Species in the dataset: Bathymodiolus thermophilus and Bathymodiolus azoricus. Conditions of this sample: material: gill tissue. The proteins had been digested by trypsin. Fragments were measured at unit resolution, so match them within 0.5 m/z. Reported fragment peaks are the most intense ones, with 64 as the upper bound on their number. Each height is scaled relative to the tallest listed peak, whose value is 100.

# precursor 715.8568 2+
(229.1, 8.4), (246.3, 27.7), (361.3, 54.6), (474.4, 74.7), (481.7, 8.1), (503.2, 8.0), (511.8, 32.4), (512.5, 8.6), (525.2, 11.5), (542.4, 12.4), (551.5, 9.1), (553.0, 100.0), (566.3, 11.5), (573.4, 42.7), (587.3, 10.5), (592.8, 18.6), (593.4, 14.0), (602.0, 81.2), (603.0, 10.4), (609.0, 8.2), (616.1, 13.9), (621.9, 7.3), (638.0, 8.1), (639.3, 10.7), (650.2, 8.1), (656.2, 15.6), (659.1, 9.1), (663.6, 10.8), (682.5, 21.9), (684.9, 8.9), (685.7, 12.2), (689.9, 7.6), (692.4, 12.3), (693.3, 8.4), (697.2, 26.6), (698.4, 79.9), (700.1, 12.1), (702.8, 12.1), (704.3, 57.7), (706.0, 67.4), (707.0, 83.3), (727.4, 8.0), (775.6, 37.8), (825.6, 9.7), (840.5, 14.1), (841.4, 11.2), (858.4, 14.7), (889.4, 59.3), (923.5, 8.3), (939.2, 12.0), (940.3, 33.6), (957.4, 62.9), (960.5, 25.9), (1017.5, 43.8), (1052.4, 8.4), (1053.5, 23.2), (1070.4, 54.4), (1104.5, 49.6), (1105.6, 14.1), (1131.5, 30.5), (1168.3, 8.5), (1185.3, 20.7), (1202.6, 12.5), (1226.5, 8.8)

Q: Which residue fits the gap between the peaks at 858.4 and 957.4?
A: The gap equals 99.0 and corresponds to valine (V), which has a residue mass of 99.1.

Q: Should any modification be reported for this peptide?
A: None.

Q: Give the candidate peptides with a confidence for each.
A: DIANGANAMVIDAR
Reliability: 0.99

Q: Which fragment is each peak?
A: 246.3 y2 +AR, 361.3 y3 +D, 474.4 y4 +I, 573.4 y5 +V, 704.3 y6 +M, 775.6 y7 +A, 889.4 y8 +N, 960.5 y9 +A, 1017.5 y10 +G, 1131.5 y11 +N, 566.3 y11++, 1202.6 y12 +A, 602.0 y12++, 229.1 b2 +DI, 542.4 b6, 656.2 b7 +N, 727.4 b8 +A, 858.4 b9 +M, 957.4 b10 +V, 1070.4 b11 +I, 525.2 b6-NH3, 639.3 b7-NH3, 1052.4 b11-H2O, 1053.5 b11-NH3, 707.0 prec-H2O++

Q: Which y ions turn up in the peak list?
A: y2, y3, y4, y5, y6, y7, y8, y9, y10, y11 and y12.

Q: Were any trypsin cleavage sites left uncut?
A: No, none.

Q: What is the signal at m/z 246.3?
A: Assignment for m/z 246.3: y2, i.e. the last 2 residues (AR), charge 1+.

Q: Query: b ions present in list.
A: b2, b6, b7, b8, b9, b10 and b11.